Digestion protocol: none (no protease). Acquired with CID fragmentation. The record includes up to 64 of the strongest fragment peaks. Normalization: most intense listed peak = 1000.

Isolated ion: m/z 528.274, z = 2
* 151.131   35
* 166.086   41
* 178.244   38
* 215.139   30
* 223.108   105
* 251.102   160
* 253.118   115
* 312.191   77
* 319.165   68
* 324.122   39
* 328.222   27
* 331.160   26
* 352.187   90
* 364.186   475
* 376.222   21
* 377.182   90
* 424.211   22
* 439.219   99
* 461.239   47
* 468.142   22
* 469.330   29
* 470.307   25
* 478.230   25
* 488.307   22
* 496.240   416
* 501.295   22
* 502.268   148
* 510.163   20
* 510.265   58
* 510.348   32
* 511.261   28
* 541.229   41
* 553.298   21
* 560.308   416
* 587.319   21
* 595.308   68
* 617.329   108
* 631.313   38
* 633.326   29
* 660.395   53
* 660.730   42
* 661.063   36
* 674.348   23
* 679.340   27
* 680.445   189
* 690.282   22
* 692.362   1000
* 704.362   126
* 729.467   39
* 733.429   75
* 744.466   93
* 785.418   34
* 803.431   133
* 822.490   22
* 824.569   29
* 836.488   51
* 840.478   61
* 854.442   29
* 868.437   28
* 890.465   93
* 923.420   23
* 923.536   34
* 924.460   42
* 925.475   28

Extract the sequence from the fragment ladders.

Precursor at m/z 528.274 and 2+, hence neutral mass 1054.533 Da.

Beginning at water plus a proton (19.018), read the y ions from the C-terminus:
y1 166.086: +147.068 = F
y2 253.118: +87.032 = S
y3 352.187: +99.069 = V
y4 439.219: +87.032 = S
y5 496.240: +57.021 = G
y6 595.308: +99.068 = V
y7 692.362: +97.054 = P
The whole peptide (MH+) lies 363.18 above the last y ion, matching a gap (residues unknown)

b series | from N-terminus | start H+ (1.007):
b2 251.102: +250.095 = a gap that could be C + F, or S + Y
b3 364.186: +113.084 = L/I
b4 461.239: +97.053 = P
b5 560.308: +99.069 = V
b6 617.329: +57.021 = G
b7 704.362: +87.033 = S
b8 803.431: +99.069 = V
b9 890.465: +87.034 = S
Final b -> MH+ less water: 147.07 = F

Sequence with mass gaps: [250.095 Da]LPVGSVSF. L = Leu or Ile.

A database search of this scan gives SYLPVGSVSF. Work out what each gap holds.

250.095 = SY (calculated 250.095)
The peptide's calculated mass is 1054.534 Da.

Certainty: near certain, 99%
Peak labels: y1 166.09, a2 223.11, b2 251.10, y2 253.12, int GSVS 331.16, y3 352.19, b3 364.19, y4 439.22, b4 461.24, y5-H2O 478.23, y5 496.24, b5 560.31, y6 595.31, b6 617.33, y7-H2O 674.35, y7 692.36, b7 704.36, b8-H2O 785.42, b8 803.43, b9 890.47